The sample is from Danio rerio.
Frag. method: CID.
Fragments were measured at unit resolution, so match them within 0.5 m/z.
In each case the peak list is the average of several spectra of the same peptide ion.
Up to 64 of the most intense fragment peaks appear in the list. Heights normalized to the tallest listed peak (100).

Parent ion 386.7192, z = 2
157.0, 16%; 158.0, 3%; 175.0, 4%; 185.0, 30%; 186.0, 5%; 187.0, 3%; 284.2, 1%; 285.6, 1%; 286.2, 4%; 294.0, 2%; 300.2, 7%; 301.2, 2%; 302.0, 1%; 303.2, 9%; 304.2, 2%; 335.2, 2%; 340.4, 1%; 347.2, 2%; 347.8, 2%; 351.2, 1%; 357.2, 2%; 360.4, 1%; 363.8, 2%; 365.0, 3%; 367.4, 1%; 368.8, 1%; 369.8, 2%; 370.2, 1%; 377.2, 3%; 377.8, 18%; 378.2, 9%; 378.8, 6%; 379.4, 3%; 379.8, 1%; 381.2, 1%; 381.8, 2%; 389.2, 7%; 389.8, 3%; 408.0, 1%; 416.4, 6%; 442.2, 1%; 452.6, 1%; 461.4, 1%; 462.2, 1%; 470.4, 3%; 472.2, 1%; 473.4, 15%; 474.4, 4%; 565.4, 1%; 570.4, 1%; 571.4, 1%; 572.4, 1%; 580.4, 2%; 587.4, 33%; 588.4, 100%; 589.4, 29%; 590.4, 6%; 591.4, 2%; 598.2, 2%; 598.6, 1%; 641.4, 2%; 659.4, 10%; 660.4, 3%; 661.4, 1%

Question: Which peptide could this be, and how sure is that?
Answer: LADGLQR
Certainty: secure, 99%

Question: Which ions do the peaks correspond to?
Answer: 175.0 [y1 +R], 303.2 [y2 +Q], 416.4 [y3 +L], 473.4 [y4 +G], 588.4 [y5 +D], 659.4 [y6 +A], 185.0 [b2 +LA], 300.2 [b3 +D], 357.2 [b4 +G], 470.4 [b5 +L], 641.4 [y6-H2O], 580.4 [b6-H2O], 157.0 [a2 or y1-H2O], 377.8 [p-H2O++], 474.4 [y4 M+1], 589.4 [y5 M+1], 660.4 [y6 M+1]

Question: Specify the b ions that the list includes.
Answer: b2, b3, b4 and b5.